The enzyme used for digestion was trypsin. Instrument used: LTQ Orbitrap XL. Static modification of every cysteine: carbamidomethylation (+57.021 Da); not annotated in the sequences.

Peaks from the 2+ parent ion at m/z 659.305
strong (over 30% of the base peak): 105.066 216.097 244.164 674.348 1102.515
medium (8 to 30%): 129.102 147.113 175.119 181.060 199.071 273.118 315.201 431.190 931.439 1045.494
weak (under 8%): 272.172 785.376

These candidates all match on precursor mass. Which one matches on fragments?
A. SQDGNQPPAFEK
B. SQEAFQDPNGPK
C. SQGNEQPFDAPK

Which one? C, SQGNEQPFDAPK.

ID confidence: almost certain, 99%
Peaks accounted for:
* 129.102 = y1-H2O+
* 147.113 = y1+
* 199.071 = b2-NH3+
* 216.097 = b2+
* 244.164 = y2+
* 273.118 = b3+
* 315.201 = y3+
* 431.190 = int PFDA
* 674.348 = y6+
* 785.376 = y7-NH3+
* 931.439 = y8+
* 1045.494 = y9+
* 1102.515 = y10+